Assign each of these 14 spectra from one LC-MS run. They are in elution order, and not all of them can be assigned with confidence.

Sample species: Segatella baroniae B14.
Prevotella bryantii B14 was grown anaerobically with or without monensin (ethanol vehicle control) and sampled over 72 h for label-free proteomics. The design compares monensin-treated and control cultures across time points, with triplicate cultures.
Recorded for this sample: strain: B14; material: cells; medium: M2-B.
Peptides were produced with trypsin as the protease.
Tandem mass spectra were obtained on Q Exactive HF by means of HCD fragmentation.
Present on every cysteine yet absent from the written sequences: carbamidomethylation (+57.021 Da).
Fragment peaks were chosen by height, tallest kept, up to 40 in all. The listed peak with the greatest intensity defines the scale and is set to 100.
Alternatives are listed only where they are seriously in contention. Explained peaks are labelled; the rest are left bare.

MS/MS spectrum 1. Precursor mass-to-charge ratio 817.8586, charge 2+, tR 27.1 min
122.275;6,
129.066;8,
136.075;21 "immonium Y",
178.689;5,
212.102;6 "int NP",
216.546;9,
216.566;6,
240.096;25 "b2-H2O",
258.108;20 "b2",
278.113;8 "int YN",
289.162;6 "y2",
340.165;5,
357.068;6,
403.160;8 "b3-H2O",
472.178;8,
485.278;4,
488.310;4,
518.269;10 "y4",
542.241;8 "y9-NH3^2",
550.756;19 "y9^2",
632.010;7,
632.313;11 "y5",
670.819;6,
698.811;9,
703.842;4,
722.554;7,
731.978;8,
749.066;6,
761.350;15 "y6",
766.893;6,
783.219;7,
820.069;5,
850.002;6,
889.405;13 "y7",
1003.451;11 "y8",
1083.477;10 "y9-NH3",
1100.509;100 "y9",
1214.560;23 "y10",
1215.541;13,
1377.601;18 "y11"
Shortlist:
  EQYNPNQENTQNR [0.99]
Mods: none
Theoretical neutral mass: 1633.7081 Da
Precursor error: -3.3 ppm
Backbone bonds with an ion: 9 of 12
Source protein: ATP-dependent RNA helicase, DEAD/DEAH box family (PBR_2092, D8DY56)
Protein's organism: Segatella baroniae
Observed mass: 1633.703 Da

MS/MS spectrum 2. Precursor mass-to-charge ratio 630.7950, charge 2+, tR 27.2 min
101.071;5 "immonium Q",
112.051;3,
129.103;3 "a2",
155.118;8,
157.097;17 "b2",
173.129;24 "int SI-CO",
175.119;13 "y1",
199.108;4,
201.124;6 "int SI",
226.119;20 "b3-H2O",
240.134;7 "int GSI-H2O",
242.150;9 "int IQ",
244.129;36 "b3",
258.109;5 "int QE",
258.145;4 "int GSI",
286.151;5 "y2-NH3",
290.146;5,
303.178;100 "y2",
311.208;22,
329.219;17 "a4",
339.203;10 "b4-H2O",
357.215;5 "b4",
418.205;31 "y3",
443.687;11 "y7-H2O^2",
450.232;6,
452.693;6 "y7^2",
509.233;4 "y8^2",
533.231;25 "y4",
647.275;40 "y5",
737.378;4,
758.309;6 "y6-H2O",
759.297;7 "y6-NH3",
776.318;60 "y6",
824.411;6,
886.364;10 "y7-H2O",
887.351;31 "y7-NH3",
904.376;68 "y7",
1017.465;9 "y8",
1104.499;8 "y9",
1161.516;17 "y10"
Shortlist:
  VGSIQENDDQR [0.99]
Mods: none
Theoretical neutral mass: 1259.5742 Da
Precursor error: +1.0 ppm
Backbone bonds with an ion: 10 of 10
Source protein: Peptidase, M16 family (PBR_1208, D8DZ96)
Protein's organism: Segatella baroniae
Observed mass: 1259.575 Da

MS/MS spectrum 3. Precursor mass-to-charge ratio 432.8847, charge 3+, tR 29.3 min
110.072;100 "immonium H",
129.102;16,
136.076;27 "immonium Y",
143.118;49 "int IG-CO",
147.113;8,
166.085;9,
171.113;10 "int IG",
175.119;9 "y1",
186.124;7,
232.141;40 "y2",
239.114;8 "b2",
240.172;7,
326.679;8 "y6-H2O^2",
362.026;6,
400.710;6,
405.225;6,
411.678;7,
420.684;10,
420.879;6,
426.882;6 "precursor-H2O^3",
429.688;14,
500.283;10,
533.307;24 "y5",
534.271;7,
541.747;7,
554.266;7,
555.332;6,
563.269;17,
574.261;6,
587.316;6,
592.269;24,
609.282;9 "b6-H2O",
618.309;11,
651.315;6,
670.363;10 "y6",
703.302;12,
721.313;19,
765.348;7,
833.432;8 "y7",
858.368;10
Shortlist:
  HTGPAYHTSIGR [0.99]
Mods: none
Theoretical neutral mass: 1295.6371 Da
Precursor error: -3.7 ppm
Backbone bonds with an ion: 6 of 11
Source protein: Carboxyl-protease (ctp, D8DTB7)
Protein's organism: Segatella baroniae
Observed mass: 1295.632 Da

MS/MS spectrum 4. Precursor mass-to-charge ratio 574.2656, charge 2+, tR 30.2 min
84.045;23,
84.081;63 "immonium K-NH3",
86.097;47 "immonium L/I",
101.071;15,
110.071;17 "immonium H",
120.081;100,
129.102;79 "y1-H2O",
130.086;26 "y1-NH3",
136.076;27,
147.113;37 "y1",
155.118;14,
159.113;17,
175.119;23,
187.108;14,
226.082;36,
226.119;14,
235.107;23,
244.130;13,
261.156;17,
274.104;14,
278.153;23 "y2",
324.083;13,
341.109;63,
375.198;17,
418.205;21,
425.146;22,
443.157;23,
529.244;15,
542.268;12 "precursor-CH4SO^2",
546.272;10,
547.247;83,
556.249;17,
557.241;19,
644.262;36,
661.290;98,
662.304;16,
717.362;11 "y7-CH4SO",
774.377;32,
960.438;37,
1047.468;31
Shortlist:
  ATGHAM(ox)GLDMK [0.60]
  something else [0.40]
Observed mass: 1146.517 Da

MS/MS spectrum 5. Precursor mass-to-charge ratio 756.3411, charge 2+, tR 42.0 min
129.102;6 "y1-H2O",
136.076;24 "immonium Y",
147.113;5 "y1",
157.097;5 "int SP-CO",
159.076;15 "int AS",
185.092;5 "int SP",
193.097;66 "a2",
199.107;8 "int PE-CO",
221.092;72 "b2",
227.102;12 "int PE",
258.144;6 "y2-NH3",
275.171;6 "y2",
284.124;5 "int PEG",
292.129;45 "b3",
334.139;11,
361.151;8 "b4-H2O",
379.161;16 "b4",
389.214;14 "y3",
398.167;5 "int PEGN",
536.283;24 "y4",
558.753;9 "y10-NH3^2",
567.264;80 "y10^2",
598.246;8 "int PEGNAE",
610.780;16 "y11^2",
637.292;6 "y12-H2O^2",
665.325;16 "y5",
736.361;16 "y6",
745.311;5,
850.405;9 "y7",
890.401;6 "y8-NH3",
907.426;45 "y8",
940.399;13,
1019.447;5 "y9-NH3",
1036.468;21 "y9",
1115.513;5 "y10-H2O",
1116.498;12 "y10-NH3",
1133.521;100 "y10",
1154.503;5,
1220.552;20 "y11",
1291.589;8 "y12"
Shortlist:
  GYASPEGNAEFNQK [0.99]
Mods: none
Theoretical neutral mass: 1510.6688 Da
Precursor error: -0.8 ppm
Backbone bonds with an ion: 12 of 13
Source protein: Putative immunoreactive 43 kDa antigen PG32 (PBR_2501, D8DZE1)
Protein's organism: Segatella baroniae
Observed mass: 1510.668 Da

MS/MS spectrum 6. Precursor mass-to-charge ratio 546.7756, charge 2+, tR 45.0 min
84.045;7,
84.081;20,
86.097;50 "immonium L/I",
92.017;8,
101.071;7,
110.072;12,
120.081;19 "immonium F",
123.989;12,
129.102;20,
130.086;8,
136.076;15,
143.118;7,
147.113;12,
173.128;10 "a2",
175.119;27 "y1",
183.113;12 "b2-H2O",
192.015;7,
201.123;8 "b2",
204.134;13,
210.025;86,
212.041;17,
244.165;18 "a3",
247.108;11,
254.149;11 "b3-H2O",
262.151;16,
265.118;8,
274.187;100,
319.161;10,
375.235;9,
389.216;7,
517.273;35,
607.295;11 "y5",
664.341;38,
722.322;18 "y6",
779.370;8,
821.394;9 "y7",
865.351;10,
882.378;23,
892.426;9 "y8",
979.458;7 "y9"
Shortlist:
  LSAVDNFGNR [0.99]
Mods: none
Theoretical neutral mass: 1091.5360 Da
Precursor error: +0.6 ppm
Backbone bonds with an ion: 6 of 9
Source protein: Glutamine--fructose-6-phosphate aminotransferase [isomerizing] (glmS, D8DSY2)
Protein's organism: Segatella baroniae
Observed mass: 1091.537 Da

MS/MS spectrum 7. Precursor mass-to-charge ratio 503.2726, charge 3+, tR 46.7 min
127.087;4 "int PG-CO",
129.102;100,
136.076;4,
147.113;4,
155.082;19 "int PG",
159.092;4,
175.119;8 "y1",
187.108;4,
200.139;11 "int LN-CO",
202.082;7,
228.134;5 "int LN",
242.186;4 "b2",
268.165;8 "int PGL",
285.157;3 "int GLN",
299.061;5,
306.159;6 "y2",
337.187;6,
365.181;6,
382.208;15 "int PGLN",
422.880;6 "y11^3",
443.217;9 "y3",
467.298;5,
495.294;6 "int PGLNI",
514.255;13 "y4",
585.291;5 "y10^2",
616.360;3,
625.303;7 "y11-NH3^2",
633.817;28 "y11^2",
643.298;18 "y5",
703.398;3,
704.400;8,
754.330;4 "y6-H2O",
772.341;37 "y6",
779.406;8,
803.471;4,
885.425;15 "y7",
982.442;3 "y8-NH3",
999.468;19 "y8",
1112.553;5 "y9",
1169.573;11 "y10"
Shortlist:
  IKPGLNIEEAHMR [0.99]
Mods: none
Theoretical neutral mass: 1506.7977 Da
Precursor error: -1.1 ppm
Backbone bonds with an ion: 11 of 12
Source protein: Peptidase family M49 (PBR_0117, D8DXT4)
Protein's organism: Segatella baroniae
Observed mass: 1506.796 Da

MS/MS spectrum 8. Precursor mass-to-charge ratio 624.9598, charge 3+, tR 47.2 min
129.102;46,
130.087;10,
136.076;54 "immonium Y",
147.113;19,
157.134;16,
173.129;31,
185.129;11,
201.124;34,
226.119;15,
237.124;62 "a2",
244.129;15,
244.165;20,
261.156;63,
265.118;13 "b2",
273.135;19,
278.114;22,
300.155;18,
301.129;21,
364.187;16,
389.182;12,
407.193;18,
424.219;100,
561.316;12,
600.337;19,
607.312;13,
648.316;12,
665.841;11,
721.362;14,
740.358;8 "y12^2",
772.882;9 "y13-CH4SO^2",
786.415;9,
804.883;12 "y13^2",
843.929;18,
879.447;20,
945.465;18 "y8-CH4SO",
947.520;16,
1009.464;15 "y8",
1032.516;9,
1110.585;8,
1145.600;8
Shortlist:
  TYENDLKSM(ox)QEELTR [0.60]
  something else [0.40]
Observed mass: 1871.858 Da

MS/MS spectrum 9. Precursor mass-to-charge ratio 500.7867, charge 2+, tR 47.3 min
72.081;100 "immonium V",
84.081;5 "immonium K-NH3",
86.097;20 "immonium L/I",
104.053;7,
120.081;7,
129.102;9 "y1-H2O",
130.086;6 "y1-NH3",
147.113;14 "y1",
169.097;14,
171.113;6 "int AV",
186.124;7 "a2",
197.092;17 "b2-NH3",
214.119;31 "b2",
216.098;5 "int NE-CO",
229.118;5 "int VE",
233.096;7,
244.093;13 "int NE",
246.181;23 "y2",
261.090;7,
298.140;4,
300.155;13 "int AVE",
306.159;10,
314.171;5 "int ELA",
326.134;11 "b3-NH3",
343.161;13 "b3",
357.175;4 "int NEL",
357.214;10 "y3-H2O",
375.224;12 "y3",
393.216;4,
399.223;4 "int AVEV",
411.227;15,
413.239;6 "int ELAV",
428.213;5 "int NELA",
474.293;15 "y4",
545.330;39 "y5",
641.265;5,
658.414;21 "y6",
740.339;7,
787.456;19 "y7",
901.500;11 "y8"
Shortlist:
  VNELAVEVK [0.99]
Mods: none
Theoretical neutral mass: 999.5601 Da
Precursor error: -1.2 ppm
Backbone bonds with an ion: 8 of 8
Source protein: Putative lipoprotein (PBR_1293, D8DTP2)
Protein's organism: Segatella baroniae
Observed mass: 999.559 Da

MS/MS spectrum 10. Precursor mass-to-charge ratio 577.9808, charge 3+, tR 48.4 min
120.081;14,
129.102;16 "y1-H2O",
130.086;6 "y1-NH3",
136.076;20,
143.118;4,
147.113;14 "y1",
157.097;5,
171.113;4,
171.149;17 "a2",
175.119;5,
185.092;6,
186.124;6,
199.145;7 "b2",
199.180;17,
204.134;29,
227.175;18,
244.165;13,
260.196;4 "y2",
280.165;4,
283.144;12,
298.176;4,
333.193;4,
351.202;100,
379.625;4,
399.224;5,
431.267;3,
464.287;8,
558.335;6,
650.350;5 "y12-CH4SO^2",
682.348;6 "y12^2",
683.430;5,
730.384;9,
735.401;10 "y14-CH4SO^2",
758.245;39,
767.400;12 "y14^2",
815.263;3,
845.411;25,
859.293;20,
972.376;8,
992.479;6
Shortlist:
  VVAVGQGTKDEQM(ox)ILK [0.90]
Mods: oxidation on M13
Theoretical neutral mass: 1730.9237 Da
Precursor error: -1.8 ppm
Backbone bonds with an ion: 4 of 15
Source protein: Co-chaperonin GroES (groS, D8DZI5)
Protein's organism: Segatella baroniae
Observed mass: 1730.921 Da

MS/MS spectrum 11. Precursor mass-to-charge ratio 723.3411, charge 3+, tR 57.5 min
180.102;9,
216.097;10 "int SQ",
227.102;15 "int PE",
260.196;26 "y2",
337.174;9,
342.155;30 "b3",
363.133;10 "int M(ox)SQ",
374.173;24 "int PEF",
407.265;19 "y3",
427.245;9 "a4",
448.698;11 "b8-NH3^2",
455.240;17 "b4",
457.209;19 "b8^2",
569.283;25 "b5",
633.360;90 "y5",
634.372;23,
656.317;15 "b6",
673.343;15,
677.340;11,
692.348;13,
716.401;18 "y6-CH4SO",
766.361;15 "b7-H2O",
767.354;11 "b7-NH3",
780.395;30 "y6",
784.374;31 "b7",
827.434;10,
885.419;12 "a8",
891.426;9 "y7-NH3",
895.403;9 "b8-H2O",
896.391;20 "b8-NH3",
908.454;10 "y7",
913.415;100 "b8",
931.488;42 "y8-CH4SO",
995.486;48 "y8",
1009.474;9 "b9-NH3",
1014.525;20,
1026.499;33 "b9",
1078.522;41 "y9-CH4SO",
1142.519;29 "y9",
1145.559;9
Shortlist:
  FGHLNSQEIM(ox)SQM(ox)PEFIK [0.99]
Mods: oxidation on M10 and oxidation on M13
Theoretical neutral mass: 2167.0078 Da
Precursor error: -2.9 ppm
Backbone bonds with an ion: 13 of 17
Source protein: Cationic outer membrane protein OmpH (ompH_1, D8DT44)
Protein's organism: Segatella baroniae
Observed mass: 2167.001 Da

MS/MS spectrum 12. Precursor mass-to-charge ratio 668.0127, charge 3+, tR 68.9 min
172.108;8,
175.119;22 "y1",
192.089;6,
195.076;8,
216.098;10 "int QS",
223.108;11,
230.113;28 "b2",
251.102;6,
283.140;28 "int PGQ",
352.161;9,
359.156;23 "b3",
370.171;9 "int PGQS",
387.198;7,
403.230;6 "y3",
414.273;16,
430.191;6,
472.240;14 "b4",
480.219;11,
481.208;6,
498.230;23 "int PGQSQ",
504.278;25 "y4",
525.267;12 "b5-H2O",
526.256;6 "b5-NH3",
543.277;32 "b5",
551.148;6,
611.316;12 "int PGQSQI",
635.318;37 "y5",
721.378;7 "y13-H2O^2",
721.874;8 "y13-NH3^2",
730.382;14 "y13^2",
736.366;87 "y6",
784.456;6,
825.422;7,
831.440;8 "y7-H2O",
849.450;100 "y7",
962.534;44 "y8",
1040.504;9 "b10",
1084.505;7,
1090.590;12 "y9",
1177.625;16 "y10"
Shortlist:
  TQELAPGQSQILTMTIDR [0.99]
Mods: none
Theoretical neutral mass: 2001.0201 Da
Precursor error: -1.9 ppm
Backbone bonds with an ion: 13 of 17
Source protein: Exo-1,4-beta glucosidase (PBR_0352, D8DY03)
Protein's organism: Segatella baroniae
Observed mass: 2001.016 Da

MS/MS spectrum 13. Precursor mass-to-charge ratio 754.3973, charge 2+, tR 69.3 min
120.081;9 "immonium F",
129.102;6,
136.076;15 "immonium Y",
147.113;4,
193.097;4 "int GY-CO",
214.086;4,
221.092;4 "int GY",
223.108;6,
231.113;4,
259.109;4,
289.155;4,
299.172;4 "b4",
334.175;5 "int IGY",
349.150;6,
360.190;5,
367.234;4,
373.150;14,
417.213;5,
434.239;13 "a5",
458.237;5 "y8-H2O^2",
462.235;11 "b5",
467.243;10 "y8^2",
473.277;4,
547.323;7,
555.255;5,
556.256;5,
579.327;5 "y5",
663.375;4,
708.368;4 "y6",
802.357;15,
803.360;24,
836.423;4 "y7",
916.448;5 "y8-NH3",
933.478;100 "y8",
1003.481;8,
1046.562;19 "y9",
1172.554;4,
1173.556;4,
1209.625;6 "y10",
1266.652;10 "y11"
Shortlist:
  AGIGYLPQEASVFR [0.99]
Mods: none
Theoretical neutral mass: 1506.7831 Da
Precursor error: -2.0 ppm
Backbone bonds with an ion: 7 of 13
Source protein: ABC transporter, ATP-binding protein (PBR_2823, D8DZW0)
Protein's organism: Segatella baroniae
Observed mass: 1506.780 Da

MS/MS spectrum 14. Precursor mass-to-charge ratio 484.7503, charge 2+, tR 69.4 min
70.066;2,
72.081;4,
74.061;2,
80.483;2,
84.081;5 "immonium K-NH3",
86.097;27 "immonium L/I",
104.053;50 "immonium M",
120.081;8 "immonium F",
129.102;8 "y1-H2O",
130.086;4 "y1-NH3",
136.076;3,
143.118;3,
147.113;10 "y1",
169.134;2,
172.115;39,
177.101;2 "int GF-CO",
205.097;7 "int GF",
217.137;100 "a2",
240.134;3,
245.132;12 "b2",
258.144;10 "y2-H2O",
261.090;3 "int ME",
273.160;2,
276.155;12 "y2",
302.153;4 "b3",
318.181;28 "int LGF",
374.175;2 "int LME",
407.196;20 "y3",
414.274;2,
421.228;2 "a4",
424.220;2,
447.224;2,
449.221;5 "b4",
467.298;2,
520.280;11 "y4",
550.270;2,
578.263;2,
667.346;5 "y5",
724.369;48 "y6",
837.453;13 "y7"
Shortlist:
  MLGFLMEK [0.99]
Mods: none
Theoretical neutral mass: 967.4871 Da
Precursor error: -1.1 ppm
Backbone bonds with an ion: 7 of 7
Source protein: Phosphoglycerate kinase (pgk, D8DY78)
Protein's organism: Segatella baroniae
Observed mass: 967.486 Da